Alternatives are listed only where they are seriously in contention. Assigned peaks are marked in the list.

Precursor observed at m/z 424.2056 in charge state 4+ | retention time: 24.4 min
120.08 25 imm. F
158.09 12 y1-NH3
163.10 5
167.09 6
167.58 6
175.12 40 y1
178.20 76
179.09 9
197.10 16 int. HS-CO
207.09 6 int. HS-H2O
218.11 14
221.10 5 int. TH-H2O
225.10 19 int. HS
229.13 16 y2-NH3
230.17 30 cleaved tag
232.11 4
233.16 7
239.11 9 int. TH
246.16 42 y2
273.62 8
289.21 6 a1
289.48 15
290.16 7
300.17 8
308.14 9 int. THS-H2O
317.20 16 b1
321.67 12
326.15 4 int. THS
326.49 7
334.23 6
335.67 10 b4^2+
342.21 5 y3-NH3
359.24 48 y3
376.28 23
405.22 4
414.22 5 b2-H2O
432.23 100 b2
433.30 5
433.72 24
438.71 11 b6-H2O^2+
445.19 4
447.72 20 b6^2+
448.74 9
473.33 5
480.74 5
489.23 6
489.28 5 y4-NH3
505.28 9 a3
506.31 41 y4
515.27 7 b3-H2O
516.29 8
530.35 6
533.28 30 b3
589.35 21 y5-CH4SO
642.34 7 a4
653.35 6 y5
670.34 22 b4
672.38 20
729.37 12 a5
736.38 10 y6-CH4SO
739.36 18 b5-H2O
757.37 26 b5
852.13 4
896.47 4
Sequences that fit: {"[+229.1629]-SDTHSHM[+15.9949]M[+15.9949]FLAR": "99%"}
PTMs: a TMT 6/10/11-plex tag on the N-terminus, oxidation on M7 and oxidation on M8
Chemical formula: C68[13C]4H113N20[15N]O22S2
Calculated monoisotopic mass: 1692.7915 Da
Mass error: +1.1 ppm
Source protein: Protein mono-ADP-ribosyltransferase PARP12 (Parp12, Q8BZ20)
Neutral mass: 1692.793 Da

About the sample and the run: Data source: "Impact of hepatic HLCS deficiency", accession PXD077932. Biological source: Mus musculus. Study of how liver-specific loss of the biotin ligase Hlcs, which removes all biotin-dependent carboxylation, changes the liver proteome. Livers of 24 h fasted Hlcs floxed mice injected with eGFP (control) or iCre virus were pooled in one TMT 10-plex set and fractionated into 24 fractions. The sample: run type: fraction series; material: liver; genotype: Hlcs floxed; time: 24 h fasted; tmt mix: eGFP-injected control and iCre-injected Hlcs liver knockout; fraction: 20. The proteins had been digested by trypsin. Fragmentation: HCD; instrument: Orbitrap Fusion Lumos.